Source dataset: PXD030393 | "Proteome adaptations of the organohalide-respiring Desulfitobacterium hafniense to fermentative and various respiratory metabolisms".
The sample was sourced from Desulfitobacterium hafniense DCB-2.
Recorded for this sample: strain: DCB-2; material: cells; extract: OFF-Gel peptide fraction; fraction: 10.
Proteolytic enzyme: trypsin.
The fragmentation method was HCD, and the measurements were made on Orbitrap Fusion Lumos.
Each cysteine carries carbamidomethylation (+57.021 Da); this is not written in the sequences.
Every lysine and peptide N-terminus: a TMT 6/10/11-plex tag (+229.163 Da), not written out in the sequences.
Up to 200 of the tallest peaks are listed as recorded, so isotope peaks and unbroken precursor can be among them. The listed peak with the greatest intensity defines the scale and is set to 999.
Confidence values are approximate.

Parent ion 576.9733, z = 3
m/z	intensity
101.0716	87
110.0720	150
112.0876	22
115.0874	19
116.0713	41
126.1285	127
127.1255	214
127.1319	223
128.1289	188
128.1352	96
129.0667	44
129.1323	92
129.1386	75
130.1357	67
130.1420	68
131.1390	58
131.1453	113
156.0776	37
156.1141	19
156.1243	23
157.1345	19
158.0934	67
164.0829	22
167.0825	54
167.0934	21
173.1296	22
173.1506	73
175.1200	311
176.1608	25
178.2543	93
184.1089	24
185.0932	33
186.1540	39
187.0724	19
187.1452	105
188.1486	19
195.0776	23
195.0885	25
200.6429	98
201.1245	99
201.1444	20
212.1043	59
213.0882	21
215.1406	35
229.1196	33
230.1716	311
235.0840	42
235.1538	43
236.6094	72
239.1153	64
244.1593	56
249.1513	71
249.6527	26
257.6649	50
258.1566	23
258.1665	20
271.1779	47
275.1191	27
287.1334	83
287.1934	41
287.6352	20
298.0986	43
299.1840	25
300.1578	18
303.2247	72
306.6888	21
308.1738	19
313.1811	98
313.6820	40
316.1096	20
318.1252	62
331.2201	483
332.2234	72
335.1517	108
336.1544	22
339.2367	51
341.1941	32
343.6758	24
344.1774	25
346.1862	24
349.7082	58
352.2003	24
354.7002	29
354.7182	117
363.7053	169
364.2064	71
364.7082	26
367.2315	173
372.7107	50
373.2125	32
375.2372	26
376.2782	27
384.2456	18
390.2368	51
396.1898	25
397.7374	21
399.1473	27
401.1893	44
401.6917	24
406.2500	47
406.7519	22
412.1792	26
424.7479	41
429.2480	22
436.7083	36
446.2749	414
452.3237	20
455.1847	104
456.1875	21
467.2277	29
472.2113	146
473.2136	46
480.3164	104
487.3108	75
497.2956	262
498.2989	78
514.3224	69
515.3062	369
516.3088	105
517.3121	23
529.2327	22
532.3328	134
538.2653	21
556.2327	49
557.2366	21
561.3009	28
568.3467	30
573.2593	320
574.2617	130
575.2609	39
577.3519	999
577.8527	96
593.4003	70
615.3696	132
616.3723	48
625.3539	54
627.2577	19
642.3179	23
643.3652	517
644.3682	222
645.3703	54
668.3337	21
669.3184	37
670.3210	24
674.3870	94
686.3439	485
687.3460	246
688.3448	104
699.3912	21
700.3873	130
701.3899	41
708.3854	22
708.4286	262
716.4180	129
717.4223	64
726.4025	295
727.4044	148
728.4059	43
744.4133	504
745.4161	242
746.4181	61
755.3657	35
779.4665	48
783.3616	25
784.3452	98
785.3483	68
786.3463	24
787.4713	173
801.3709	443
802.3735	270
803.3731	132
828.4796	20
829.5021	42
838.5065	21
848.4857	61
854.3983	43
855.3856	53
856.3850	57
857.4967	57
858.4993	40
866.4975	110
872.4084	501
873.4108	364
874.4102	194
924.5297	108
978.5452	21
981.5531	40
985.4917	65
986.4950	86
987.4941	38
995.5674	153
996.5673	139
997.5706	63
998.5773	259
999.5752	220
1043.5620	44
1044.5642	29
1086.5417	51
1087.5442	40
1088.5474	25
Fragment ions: 175.1200 is y1+, 335.1517 is y2+, 472.2113 is y3+, 236.6094 is y3++, 573.2593 is y4+, 287.1334 is y4++, 686.3439 is y5+, 343.6758 is y5++, 801.3709 is y6+, 401.1893 is y6++, 872.4084 is y7+, 436.7083 is y7++, 985.4917 is y8+, 1086.5417 is y9+, 331.2201 is b1+, 515.3062 is b3+, 643.3652 is b4+, 744.4133 is b5+, 857.4967 is b6+, 1043.5620 is b8+, 158.0934 is y1-NH3+, 318.1252 is y2-NH3+, 455.1847 is y3-NH3+, 556.2327 is y4-NH3+, 668.3337 is y5-H2O+, 669.3184 is y5-NH3+, 783.3616 is y6-H2O+, 784.3452 is y6-NH3+, 854.3983 is y7-H2O+, 855.3856 is y7-NH3+, 642.3179 is y11-H2O++, 497.2956 is b3-H2O+, 625.3539 is b4-H2O+, 726.4025 is b5-H2O+, 303.2247 is a1+, 487.3108 is a3+, 615.3696 is a4+, 716.4180 is a5+, 829.5021 is a6+, 167.0825 is int PS-H2O, 185.0932 is int PS, 187.0724 is int AN[Deamidated], 187.1452 is int TL-CO, 201.1245 is int N[Deamidated]L-CO, 215.1406 is int TL, 229.1196 is int N[Deamidated]L, 239.1153 is int TH, 298.0986 is int HC, 300.1578 is int LAN[Deamidated], 352.2003 is int LTH, 399.1473 is int THC, 467.2277 is int N[Deamidated]LTH, 101.0716 is Imm-Q, 110.0720 is Imm-H, 112.0876 is Imm-R-NH3, 230.1716 is whole tag, 126.1285 is tag reporter, 127.1255 is tag reporter, 127.1319 is tag reporter, 128.1289 is tag reporter, 128.1352 is tag reporter, 129.1323 is tag reporter, 129.1386 is tag reporter, 130.1357 is tag reporter, 130.1420 is tag reporter, 131.1390 is tag reporter, 131.1453 is tag reporter, 188.1486 is int TL-CO 13C, 287.6352 is y4++ 13C, 332.2234 is b1+ 13C, 336.1544 is y2+ 13C, 401.6917 is y6++ 13C, 456.1875 is y3-NH3+ 13C, 473.2136 is y3+ 13C, 498.2989 is b3-H2O+ 13C, 516.3088 is b3+ 13C, 517.3121 is b3+ 13C2, 557.2366 is y4-NH3+ 13C, 574.2617 is y4+ 13C, 575.2609 is y4+ 13C2, 616.3723 is a4+ 13C, 644.3682 is b4+ 13C, 645.3703 is b4+ 13C2, 670.3210 is y5-NH3+ 13C, 687.3460 is y5+ 13C, 688.3448 is y5+ 13C2, 717.4223 is a5+ 13C, 727.4044 is b5-H2O+ 13C, 728.4059 is b5-H2O+ 13C2, 745.4161 is b5+ 13C, 746.4181 is b5+ 13C2, 785.3483 is y6-NH3+ 13C, 786.3463 is y6-NH3+ 13C2, 802.3735 is y6+ 13C, 803.3731 is y6+ 13C2, 856.3850 is y7-NH3+ 13C, 858.4993 is b6+ 13C, 873.4108 is y7+ 13C, 874.4102 is y7+ 13C2, 1044.5642 is b8+ 13C, 1087.5442 is y9+ 13C, 1088.5474 is y9+ 13C2
Best match: TPSQTLAN[Deamidated]LTHCR [very high, 99%]
Modified residues: deamidation on N8; Formula: C69[13C]4H122N21[15N]O24S; Calculated monoisotopic mass: 1727.8828 Da; Error: +8.8 ppm; Intensity explained: 64%; Cleavages seen: 11 of 12; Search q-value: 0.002; From protein: CO dehydrogenase/acetyl-CoA synthase delta subunit, TIM barrel (Dhaf_2796, B8FXA1); Position in protein: 234-246; Taxon: Desulfitobacterium hafniense; Observed mass: 1727.898 Da